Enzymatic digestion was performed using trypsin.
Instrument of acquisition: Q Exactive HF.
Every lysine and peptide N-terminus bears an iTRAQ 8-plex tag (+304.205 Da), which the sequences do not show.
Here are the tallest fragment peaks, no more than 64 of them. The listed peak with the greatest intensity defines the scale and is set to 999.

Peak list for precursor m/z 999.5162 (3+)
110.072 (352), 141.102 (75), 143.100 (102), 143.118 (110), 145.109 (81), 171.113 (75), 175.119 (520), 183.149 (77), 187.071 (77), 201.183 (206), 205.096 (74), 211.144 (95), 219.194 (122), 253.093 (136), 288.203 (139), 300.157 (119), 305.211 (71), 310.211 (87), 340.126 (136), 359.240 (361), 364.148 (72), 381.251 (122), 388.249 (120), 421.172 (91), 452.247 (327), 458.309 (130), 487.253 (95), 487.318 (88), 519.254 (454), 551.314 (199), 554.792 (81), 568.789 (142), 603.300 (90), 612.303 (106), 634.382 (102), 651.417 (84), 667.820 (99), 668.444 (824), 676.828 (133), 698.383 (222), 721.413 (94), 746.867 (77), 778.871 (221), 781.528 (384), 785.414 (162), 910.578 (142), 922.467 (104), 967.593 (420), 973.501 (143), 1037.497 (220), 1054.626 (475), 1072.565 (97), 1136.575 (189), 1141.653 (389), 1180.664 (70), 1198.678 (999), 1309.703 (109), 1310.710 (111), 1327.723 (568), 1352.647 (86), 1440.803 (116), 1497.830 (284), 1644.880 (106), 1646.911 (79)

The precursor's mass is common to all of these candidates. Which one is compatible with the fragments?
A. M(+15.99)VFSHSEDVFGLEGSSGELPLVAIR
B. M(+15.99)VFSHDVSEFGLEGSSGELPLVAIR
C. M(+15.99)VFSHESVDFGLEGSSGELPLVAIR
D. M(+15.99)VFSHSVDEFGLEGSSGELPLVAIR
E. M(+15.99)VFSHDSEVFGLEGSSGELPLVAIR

B; M(+15.99)VFSHDVSEFGLEGSSGELPLVAIR. Matched ions (b and y): 23 for A, 28 for B, 24 for C, 25 for D and 25 for E.

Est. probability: 99%
Assigned peaks: y1+ +R (175.119), y2+ +I (288.203), y3+ +A (359.240), y4+ +V (458.309), y6+ +PL (668.444), y7+ +L (781.528), y8+ +E (910.578), y9+ +G (967.593), y10+ +S (1054.626), y11+ +S (1141.653), y12+ +G (1198.678), y13+ +E (1327.723), y14+ +L (1440.803), y15+ +G (1497.830), y16+ +F (1644.880), b1+ +M(+15.99) (452.247), b2+ +V (551.314), b3+ +F (698.383), b4+ +S (785.414), b5+ +H (922.467), b6+ +D (1037.497), b6++ (519.254), b7+ +V (1136.575), b7++ (568.789), b8++ +S (612.303), b9+ +E (1352.647), b9++ (676.828), b11++ +FG (778.871), y6-NH3+ (651.417), y12-H2O+ (1180.664), y13-H2O+ (1309.703), y13-NH3+ (1310.710), b2-CH4SO+ (487.318), b3-CH4SO+ (634.382), b4-CH4SO+ (721.413), b6-CH4SO+ (973.501), b7-CH4SO+ (1072.565), b8-H2O++ (603.300), b9-H2O++ (667.820), int. GL-CO (143.118), int. GL (171.113), int. LP-CO (183.149), int. EG (187.071), int. FG (205.096), int. LP (211.144), int. HD (253.093), int. GLE (300.157), int. PLV (310.211), int. SHD (340.126), int. SEF (364.148), int. PLVA (381.251), int. SEFG (421.172), immonium H (110.072), whole tag (305.211)